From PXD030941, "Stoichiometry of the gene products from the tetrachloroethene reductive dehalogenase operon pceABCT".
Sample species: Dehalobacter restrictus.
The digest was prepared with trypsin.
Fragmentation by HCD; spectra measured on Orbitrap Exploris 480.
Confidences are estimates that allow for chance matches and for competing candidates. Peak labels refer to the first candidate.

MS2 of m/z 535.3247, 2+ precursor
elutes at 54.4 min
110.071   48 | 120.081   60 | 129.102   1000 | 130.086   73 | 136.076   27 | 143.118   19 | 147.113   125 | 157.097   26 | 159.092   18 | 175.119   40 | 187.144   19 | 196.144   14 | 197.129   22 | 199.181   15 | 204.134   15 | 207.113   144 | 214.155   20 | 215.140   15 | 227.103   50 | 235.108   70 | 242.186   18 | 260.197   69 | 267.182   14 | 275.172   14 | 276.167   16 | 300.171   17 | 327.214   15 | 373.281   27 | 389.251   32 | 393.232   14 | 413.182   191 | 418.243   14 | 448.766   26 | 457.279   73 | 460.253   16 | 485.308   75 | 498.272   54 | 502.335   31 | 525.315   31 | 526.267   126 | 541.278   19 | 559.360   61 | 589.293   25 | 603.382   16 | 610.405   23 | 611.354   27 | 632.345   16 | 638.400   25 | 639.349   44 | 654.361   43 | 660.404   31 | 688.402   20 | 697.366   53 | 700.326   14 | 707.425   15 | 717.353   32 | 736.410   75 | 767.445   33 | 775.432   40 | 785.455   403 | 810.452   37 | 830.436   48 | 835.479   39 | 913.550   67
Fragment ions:
m/z 129.10: a2
m/z 785.46: y6
m/z 413.18: internal-PEW
m/z 526.27: internal-PEWI
m/z 147.11: y1
m/z 130.09: y1-NH3
m/z 457.28: y7^2
m/z 260.20: y2
m/z 913.55: y7
m/z 559.36: y4
m/z 697.37: b6
m/z 227.10: internal-PE
m/z 639.35: internal-PEWIL
m/z 810.45: b7
m/z 767.45: y6-H2O
m/z 373.28: y3
m/z 157.10: b2
m/z 448.77: y7-NH3^2
m/z 688.40: y5
m/z 541.28: internal-KPEW
m/z 159.09: imm W
m/z 242.19: y2-H2O
m/z 300.17: internal-WI
m/z 393.23: y6^2
m/z 267.18: b3-H2O
Suggested sequence: GVKPEWILK
Confidence: near certain
Calculated mass: 1068.6332 Da
Matched intensity: 67%
Bond coverage: 7 of 8
Protein: AMP-binding protein (GQ588_07940, A0A857DJM7)
Residues: 258-266
Species: Dehalobacter restrictus
Measured neutral mass: 1068.635 Da